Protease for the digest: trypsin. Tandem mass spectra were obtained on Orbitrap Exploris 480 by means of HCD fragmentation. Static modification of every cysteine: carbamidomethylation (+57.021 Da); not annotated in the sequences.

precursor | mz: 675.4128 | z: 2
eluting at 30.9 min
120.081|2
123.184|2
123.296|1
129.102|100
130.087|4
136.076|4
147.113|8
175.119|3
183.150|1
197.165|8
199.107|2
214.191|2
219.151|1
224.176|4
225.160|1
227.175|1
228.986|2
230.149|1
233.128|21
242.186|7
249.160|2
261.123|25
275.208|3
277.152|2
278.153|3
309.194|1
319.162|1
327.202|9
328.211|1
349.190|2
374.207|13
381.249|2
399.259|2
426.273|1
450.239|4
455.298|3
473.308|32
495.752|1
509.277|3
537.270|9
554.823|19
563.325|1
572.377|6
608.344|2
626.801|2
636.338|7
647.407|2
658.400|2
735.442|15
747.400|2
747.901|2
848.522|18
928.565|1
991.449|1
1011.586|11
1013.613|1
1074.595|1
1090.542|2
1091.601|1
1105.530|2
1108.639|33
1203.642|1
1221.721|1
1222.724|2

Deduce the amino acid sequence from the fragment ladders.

The neutral mass is 1348.811 Da for the 2+ precursor at m/z 675.4128.

y series, C-terminal end first, starting from the mass of water plus a proton (19.018):
y1 147.113: +128.095 = K
y2 275.208: +128.095 = K
y4 473.308: +198.100 = a mass that would fit P + T
y5 572.377: +99.069 = V
y6 735.442: +163.065 = Y
y7 848.522: +113.080 = L/I
y8 1011.586: +163.064 = Y
y9 1108.639: +97.053 = P
y10 1221.721: +113.082 = L/I
Gap between the last y ion and the whole peptide (MH+): 128.10 = K

From these steps alone: KLPYLYV[198.100 Da]KK. Each L may be isoleucine.

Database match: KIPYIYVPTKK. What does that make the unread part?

198.100 = PT (calculated 198.100)
Calculated mass 1348.812 Da; observed 1348.811 Da.

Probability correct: 99%
Assignments: y1-H2O = 129.102, y1-NH3 = 130.087, immonium Y = 136.076, y1 = 147.113, int PT = 199.107, a2 = 214.191, b2-H2O = 224.176, b2-NH3 = 225.160, int TK = 230.149, int PY-CO = 233.128, b2 = 242.186, int YI-CO = 249.160, int PY = 261.123, y2 = 275.208, int YI = 277.152, int PTK-H2O = 309.194, int PTK = 327.202, int IPY = 374.207, int VPTK = 426.273, y4-H2O = 455.298, y4 = 473.308, int PYIY = 537.270, y9(2+) = 554.823, y5 = 572.377, int PYIYV = 636.338, y6 = 735.442, y7 = 848.522, y8 = 1011.586, y9 = 1108.639, y10 = 1221.721, y10 isotope = 1222.724